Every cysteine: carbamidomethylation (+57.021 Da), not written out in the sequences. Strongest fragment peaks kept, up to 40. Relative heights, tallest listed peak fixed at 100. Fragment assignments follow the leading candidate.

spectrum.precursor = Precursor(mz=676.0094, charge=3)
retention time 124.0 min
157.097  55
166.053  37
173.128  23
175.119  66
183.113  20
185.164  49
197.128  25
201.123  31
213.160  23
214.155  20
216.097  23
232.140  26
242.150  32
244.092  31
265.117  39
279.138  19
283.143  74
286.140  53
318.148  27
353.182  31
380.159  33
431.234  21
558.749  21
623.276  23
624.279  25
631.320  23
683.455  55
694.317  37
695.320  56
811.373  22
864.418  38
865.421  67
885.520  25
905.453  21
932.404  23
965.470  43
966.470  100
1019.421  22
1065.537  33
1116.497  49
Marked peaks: 175.119 -> y1, 214.155 -> a2, 232.140 -> y2, 242.150 -> b2, 286.140 -> internal-TPS, 353.182 -> b3-NH3, 558.749 -> y11 2+, 631.320 -> y6, 932.404 -> y9, 1116.497 -> y11
ID: QIQLIVNTPSGEDAQAEGR
P(correct): 90%
Mods: none
Elemental formula: C84H140N26O32
Bonds covered: 6 of 18
Neutral mass: 2025.006 Da

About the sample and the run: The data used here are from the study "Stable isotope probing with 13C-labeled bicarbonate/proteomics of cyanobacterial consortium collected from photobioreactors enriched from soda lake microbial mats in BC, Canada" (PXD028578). Sample conditions: organism: cyanobacterial consortium (Candidatus Phormidium alkaliphilum with heterotrophic bacteria); material: cell pellet; treatment: 13C-bicarbonate (2% 13C); setting: stirred photobioreactor, 16:8 h light:dark. Digestion was done with trypsin. Spectra were acquired by HCD fragmentation; the instrument was Q Exactive.